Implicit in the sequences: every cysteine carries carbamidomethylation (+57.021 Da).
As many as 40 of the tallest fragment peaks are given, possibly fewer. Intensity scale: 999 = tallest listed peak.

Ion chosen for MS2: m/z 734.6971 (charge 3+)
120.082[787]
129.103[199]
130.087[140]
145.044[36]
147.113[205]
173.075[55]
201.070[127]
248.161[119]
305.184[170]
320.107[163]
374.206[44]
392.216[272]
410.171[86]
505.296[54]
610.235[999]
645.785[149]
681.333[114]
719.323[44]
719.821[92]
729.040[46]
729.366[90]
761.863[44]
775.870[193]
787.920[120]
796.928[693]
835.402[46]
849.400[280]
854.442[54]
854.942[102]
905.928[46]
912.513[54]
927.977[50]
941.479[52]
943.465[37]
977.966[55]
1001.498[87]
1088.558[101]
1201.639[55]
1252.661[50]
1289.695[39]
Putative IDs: unknown
Observed mass: 2201.069 Da

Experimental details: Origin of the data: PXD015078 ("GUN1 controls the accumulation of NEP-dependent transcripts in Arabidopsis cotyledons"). The material is from Arabidopsis thaliana. The sample: strain: Col-0; genotype: wild type; material: seedlings (cotyledons); treatment: none (no lincomycin); time: 6 days after sowing; extract: soluble protein fraction. Protease: trypsin. Measurements were performed with Q Exactive as the instrument.